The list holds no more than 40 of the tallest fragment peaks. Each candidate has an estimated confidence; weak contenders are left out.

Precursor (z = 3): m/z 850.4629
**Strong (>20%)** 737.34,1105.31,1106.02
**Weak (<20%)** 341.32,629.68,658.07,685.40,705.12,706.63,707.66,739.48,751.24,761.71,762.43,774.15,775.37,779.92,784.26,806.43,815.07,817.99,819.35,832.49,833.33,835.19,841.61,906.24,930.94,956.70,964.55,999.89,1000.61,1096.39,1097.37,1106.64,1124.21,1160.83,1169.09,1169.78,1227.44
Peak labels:
341.32 b3+
737.34 y21+++
739.48 b7+
774.15 y22-H2O+++ or y22-NH3+++
779.92 y22+++
806.43 y15++
841.61 y16++
906.24 y17++
956.70 y18++
1105.31 y21++
1169.09 y22++
Sequences that fit:
#1 VLQPLSTEAGGPLILNHVSYVADR, probability 0.90
Calculated mass: 2548.3649 Da
Error: +0.8 ppm
Share of listed intensity explained: 56%
Backbone bonds with an ion: 6 of 23
Protein: Acetylornithine deacetylase (KP509_16G001800, A0A8T2SXP1)
Precursor neutral mass: 2548.367 Da

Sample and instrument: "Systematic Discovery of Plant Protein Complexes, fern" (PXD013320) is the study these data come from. Source organism: Ceratopteris richardii. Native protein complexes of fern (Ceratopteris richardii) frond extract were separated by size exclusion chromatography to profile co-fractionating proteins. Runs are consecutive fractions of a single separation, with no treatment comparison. Sample details: run type: fraction series; material: frond extract; extract: native extract, size exclusion chromatography. Proteolysis was carried out with trypsin. Spectrometer: Orbitrap Fusion. MS2 resolution: low (0.5 m/z tolerance).